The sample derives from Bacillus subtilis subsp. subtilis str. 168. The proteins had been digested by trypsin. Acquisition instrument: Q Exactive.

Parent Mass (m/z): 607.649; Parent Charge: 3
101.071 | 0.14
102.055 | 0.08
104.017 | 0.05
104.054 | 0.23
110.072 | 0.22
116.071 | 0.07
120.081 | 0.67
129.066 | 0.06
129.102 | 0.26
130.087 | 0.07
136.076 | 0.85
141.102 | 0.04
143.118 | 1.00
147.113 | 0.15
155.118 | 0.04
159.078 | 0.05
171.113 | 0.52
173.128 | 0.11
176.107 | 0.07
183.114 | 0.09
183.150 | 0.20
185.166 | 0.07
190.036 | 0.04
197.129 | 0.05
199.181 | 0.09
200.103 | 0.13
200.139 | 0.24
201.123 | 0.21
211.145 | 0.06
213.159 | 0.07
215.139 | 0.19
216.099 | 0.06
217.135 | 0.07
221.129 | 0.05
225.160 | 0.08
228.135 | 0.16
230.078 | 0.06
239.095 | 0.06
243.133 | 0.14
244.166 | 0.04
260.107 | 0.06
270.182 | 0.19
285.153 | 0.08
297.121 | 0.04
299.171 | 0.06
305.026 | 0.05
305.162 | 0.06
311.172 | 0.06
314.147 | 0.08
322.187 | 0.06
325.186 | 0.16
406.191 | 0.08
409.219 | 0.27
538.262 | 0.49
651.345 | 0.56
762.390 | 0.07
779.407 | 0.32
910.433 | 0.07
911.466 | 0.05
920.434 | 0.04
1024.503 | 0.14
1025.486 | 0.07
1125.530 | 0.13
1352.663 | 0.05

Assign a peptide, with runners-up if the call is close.
GIVAQNLTNMQIESFR, confident

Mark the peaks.
Q immonium 101.07
E immonium 102.06
M immonium 104.05
F immonium 120.08
a2 143.12
b2 171.11
internal IV-CO 185.17
internal LT-H2O 197.13
internal AQ 200.10
internal NL-CO 200.14
internal IV 213.16
internal LT 215.14
internal TN 216.10
internal NL 228.14
internal IE 243.13
internal MQ 260.11
b3 270.18
internal VAQ 299.17
y2-NH3 305.16
internal AQN 314.15
y2 322.19
y3 409.22
y4 538.26
y5 651.35
y6 779.41
y7 910.43
y9 1125.53
y11 1352.66

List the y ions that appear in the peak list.
y2, y3, y4, y5, y6, y7, y9 and y11.